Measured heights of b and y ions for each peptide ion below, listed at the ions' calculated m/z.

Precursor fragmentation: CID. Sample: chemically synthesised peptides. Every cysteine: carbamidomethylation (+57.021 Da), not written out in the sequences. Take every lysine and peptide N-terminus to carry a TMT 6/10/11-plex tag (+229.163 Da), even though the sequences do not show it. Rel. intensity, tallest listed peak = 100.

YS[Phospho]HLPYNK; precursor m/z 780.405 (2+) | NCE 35
> m/z 376.2757: 8 "y1"
> m/z 393.2336: 13 "b1"
> m/z 490.3187: 5 "y2"
> m/z 535.7491: 2 "b6^2+"
> m/z 560.2319: 6 "b2"
> m/z 592.7706: 2 "b7^2+"
> m/z 653.3820: 8 "y3"
> m/z 697.2908: 3 "b3"
> m/z 750.4348: 100 "y4"
> m/z 810.3749: 39 "b4"
> m/z 863.5188: 17 "y5"
> m/z 1000.5778: 27 "y6"
> m/z 1070.4910: 8 "b6"
> m/z 1167.5760: 2 "y7"
> m/z 1184.5339: 4 "b7"

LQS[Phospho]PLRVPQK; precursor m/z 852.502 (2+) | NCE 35
> m/z 343.2543: 12 "b1"
> m/z 376.2757: 19 "y1"
> m/z 428.7820: 2 "y5^2+"
> m/z 471.3128: 4 "b2"
> m/z 485.3240: 1 "y6^2+"
> m/z 504.3343: 7 "y2"
> m/z 533.8503: 3 "y7^2+"
> m/z 552.3124: 1 "b7^2+"
> m/z 601.3871: 78 "y3"
> m/z 617.3495: 4 "y8^2+"
> m/z 664.8681: 3 "b9^2+"
> m/z 700.4555: 50 "y4"
> m/z 735.3640: 5 "b4"
> m/z 856.5566: 3 "y5"
> m/z 969.6407: 3 "y6"
> m/z 1004.5491: 41 "b6"
> m/z 1066.6935: 100 "y7"
> m/z 1103.6176: 48 "b7"
> m/z 1200.6703: 2 "b8"
> m/z 1233.6918: 4 "y8"
> m/z 1328.7289: 8 "b9"
> m/z 1361.7504: 2 "y9"

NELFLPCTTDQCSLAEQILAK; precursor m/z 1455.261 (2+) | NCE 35
> m/z 447.3128: 5 "y2"
> m/z 473.2557: 23 "b2"
> m/z 560.3969: 11 "y3"
> m/z 586.3398: 38 "b3"
> m/z 673.4810: 7 "y4"
> m/z 733.4082: 85 "b4"
> m/z 801.5396: 13 "y5"
> m/z 802.9294: 3 "y12^2+"
> m/z 846.4922: 100 "b5"
> m/z 930.5822: 11 "y6"
> m/z 943.5450: 3 "b6"
> m/z 1001.6193: 18 "y7"
> m/z 1032.5188: 5 "y16^2+"
> m/z 1089.0608: 2 "y17^2+"
> m/z 1103.5757: 5 "b7"
> m/z 1114.7034: 7 "y8"
> m/z 1162.5950: 2 "y18^2+"
> m/z 1201.7354: 11 "y9"
> m/z 1204.6234: 3 "b8"
> m/z 1283.6583: 1 "y20^2+"
> m/z 1305.6710: 2 "b9"
> m/z 1361.7660: 11 "y10"
> m/z 1420.6980: 33 "b10"
> m/z 1489.8246: 28 "y11"
> m/z 1548.7566: 3 "b11"
> m/z 1604.8516: 9 "y12"
> m/z 1705.8992: 9 "y13"
> m/z 1708.7872: 4 "b12"
> m/z 1795.8192: 3 "b13"
> m/z 1806.9469: 10 "y14"
> m/z 1908.9033: 6 "b14"
> m/z 1966.9775: 3 "y15"
> m/z 1979.9404: 5 "b15"